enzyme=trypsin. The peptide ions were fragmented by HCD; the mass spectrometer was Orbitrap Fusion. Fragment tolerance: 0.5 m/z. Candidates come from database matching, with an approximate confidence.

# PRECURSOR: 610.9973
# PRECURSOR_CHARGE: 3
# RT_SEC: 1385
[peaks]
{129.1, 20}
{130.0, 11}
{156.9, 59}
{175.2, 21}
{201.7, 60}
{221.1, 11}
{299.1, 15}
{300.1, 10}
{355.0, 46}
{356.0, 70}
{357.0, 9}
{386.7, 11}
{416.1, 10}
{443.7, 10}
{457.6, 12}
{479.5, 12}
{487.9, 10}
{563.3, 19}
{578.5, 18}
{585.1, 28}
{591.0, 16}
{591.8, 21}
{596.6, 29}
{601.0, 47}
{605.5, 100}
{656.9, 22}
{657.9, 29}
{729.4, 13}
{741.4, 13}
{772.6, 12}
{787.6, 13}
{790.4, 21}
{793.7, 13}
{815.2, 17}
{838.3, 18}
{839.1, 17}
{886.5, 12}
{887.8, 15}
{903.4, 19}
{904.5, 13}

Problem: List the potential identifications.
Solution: RLSSSSATLLNSPDRAR
Match confidence: confident

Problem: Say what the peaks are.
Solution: 129.1 (a1), 156.9 (y1-H2O), 175.2 (y1), 201.7 (y3++), 386.7 (b8-H2O++), 657.9 (b13++), 790.4 (b8), 793.7 (b15++), 815.2 (y7), 838.3 (y16++), 903.4 (b9), 904.5 (b9 isotope)

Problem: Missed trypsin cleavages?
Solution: 2 missed, following R1 and R15.

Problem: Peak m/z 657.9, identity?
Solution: That peak, m/z 657.9, is b13++: the first 13 residues (RLSSSSATLLNSP), charge 2+.

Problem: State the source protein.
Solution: Ensconsin (Map7, O88735), residues 198 to 214.

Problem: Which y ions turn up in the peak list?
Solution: y1, y3, y7 and y16.